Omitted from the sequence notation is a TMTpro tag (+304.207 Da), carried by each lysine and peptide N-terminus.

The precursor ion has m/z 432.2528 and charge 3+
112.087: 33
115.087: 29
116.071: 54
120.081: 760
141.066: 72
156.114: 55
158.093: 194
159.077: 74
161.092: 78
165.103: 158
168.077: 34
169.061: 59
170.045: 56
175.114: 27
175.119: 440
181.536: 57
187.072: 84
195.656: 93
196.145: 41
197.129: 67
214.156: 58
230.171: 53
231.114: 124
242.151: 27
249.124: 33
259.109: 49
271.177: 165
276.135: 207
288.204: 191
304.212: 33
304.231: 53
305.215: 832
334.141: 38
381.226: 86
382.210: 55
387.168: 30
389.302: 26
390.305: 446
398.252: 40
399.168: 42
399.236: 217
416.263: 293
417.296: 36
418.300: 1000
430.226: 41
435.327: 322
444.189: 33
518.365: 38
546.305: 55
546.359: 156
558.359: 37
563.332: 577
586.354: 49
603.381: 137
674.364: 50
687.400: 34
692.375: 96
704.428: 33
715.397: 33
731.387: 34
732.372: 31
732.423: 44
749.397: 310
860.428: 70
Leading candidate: LQGEFQLR, 99%
Modifications: only the fixed ones | Molecular formula: C52[13C]7H96N14[15N]2O16 | Error: -0.0 ppm | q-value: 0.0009 | Protein: Cytoplasmic dynein 1 heavy chain 1 (Dync1h1, Q9JHU4) | Protein positions: 3732-3739 | Observed mass: 1293.737 Da | Residues whose order the peaks leave open: none
Matched peaks: 112.087 Imm-R-NH3; 120.081 Imm-F; 158.093 y1-NH3+; 159.077 int(GE-CO); 169.061 int(GE-H2O); 175.119 y1+; 187.072 int(GE); 214.156 int(QL-CO); 242.151 int(QL); 271.177 y2-NH3+; 276.135 int(FQ); 288.204 y2+; 305.215 cleaved tag; 334.141 int(GEF); 390.305 a1+; 398.252 y3-H2O+; 399.236 y3-NH3+; 416.263 y3+; 418.300 b1+; 430.226 y7-H2O++; 518.365 a2+; 546.305 y4-NH3+; 546.359 b2+; 563.332 y4+; 586.354 b3-NH3+; 603.381 b3+; 674.364 y5-H2O+; 692.375 y5+; 704.428 a4+; 715.397 b4-NH3+; 731.387 y6-H2O+; 732.372 y6-NH3+; 732.423 b4+; 749.397 y6+; 860.428 y7-NH3+

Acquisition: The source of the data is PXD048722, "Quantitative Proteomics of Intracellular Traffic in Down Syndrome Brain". The sample was sourced from Mus musculus. Conditions of this sample: strain: Ts65Dn x B6C3F1 offspring; material: cerebral cortex synaptic fraction; extract: Triton-insoluble synaptic fraction. Peptides were produced with trypsin as the protease. Instrument | Orbitrap Fusion.